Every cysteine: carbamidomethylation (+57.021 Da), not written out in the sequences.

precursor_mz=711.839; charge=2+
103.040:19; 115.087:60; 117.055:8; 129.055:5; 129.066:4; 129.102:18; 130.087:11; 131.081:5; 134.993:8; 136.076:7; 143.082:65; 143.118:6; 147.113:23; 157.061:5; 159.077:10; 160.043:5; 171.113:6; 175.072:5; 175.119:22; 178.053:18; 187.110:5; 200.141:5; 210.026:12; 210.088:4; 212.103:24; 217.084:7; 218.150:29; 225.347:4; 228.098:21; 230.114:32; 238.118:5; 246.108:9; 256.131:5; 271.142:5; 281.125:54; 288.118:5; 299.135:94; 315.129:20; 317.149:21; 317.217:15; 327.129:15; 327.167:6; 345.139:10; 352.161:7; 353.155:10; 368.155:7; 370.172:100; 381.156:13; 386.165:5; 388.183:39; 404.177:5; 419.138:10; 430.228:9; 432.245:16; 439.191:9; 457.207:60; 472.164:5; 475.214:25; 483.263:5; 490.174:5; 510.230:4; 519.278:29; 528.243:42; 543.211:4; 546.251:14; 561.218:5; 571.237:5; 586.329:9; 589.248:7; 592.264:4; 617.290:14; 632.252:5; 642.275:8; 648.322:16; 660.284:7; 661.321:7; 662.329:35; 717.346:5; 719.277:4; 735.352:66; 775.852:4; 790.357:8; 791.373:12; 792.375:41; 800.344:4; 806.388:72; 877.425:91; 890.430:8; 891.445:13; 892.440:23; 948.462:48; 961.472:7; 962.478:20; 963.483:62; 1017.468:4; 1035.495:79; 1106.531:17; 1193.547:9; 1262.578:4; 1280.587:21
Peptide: SLDMVAAGVQEM(+15.99)R
Confidence: 0.90
PTMs: oxidation on M12
Formula: C57H99N17O21S2
Bonds covered: 4 of 12
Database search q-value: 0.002
Residues whose order the peaks leave open: S1-V5, G8-M12
Marked peaks:
175.119,y1
735.352,y6
806.388,y7
877.425,y8
546.251,b5
617.290,b6
717.346,y6-H2O
528.243,b5-H2O

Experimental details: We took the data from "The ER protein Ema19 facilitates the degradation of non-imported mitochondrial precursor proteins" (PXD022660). Organisms in this study: Chlamydomonas reinhardtii and Saccharomyces cerevisiae. Recorded for this sample: material: cell lysate; medium: full medium with 2% glucose; extract: GFP-Trap co-immunoprecipitation, on-bead tryptic digest. The proteins were cleaved with trypsin. Acquisition instrument: Q Exactive HF. The peak lists were processed by MaxQuant, which moves fragments of known charge to their 1+ m/z.